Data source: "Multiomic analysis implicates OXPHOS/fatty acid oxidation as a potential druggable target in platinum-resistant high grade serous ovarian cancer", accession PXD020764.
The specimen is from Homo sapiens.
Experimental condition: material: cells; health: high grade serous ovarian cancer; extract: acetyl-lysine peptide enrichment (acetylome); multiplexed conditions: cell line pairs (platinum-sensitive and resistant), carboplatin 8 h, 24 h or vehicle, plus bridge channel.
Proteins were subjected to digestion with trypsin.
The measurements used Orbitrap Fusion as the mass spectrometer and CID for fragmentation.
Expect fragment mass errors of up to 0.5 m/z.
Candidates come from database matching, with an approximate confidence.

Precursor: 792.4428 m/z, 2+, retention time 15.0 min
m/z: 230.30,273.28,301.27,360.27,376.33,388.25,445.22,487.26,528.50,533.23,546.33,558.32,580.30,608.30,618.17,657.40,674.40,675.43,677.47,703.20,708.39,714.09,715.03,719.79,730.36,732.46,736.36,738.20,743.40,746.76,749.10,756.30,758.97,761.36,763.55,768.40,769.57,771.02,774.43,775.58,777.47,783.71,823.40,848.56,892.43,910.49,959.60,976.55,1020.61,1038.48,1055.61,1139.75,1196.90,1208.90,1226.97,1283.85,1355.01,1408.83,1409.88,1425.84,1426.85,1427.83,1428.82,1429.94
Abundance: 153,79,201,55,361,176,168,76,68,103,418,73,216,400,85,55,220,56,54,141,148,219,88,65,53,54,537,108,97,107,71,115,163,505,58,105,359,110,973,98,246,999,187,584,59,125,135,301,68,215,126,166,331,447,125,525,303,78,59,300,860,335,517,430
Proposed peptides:
- (tmt)-ASGYQSSQK(ac)K(tmt) (99%)
Mods: a TMT 6/10/11-plex tag on the N-terminus, acetylation on K9 and a TMT 6/10/11-plex tag on K10
Molecular formula: C63[13C]8H116N16[15N]2O22
Mass error: -0.6 ppm
Matched intensity: 51%
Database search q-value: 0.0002
Protein's organism: Homo sapiens
Order not shown by the fragments: none
Ion assignments: 273.28 [a1+], 301.27 [b1+], 360.27 [a2+], 376.33 [y1+], 388.25 [b2+], 445.22 [b3+], 528.50 [y2-H2O+], 546.33 [y2+], 580.30 [a4+], 608.30 [b4+], 657.40 [y3-NH3+], 674.40 [y3+], 675.43 [y3+ isotope], 708.39 [a5+], 736.36 [b5+], 743.40 [y4-H2O+], 761.36 [y4+], 783.71 [precursor-H2O++], 823.40 [b6+], 848.56 [y5+], 892.43 [b7-H2O+], 910.49 [b7+], 959.60 [y6-NH3+], 976.55 [y6+], 1020.61 [b8-H2O+], 1038.48 [b8+], 1139.75 [y7+], 1196.90 [y8+], 1283.85 [y9+]